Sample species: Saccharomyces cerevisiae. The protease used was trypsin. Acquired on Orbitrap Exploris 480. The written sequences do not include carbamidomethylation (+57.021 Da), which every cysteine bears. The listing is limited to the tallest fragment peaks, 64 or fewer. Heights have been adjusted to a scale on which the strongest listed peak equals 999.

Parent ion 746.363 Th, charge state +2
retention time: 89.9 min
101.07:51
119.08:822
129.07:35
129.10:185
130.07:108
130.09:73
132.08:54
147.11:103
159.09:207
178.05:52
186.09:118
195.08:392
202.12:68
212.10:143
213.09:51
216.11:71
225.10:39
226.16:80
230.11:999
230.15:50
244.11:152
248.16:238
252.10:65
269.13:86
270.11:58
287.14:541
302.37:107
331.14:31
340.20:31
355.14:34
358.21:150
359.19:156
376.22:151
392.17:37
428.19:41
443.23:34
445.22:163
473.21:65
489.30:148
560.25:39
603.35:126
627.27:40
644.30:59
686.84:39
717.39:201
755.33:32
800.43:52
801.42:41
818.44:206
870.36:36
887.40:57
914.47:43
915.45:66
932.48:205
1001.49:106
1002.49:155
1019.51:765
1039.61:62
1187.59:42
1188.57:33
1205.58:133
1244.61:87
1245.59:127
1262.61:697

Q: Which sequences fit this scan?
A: TQGWSNTNNLQTK [0.99]

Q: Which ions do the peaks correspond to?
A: 101.07 immonium Q | 129.10 y1-H2O | 130.09 y1-NH3 | 147.11 y1 | 159.09 immonium W | 186.09 int. QG | 202.12 a2 | 212.10 b2-H2O | 213.09 b2-NH3 | 216.11 int. GW-CO | 230.11 b2 | 230.15 y2-H2O | 244.11 int. GW | 248.16 y2 | 269.13 b3-H2O | 270.11 b3-NH3 | 287.14 b3 | 331.14 int. GWS | 358.21 y3-H2O | 376.22 y3 | 445.22 a4 | 473.21 b4 | 489.30 y4 | 560.25 b5 | 603.35 y5 | 686.84 y12-H2O++ | 717.39 y6 | 800.43 y7-H2O | 801.42 y7-NH3 | 818.44 y7 | 914.47 y8-H2O | 915.45 y8-NH3 | 932.48 y8 | 1002.49 y9-NH3 | 1019.51 y9 | 1187.59 y10-H2O | 1188.57 y10-NH3 | 1244.61 y11-H2O | 1245.59 y11-NH3 | 1262.61 y11

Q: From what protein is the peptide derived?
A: Non-selective voltage-gated ion channel 1 (POR1, P04840), residues 72 to 84.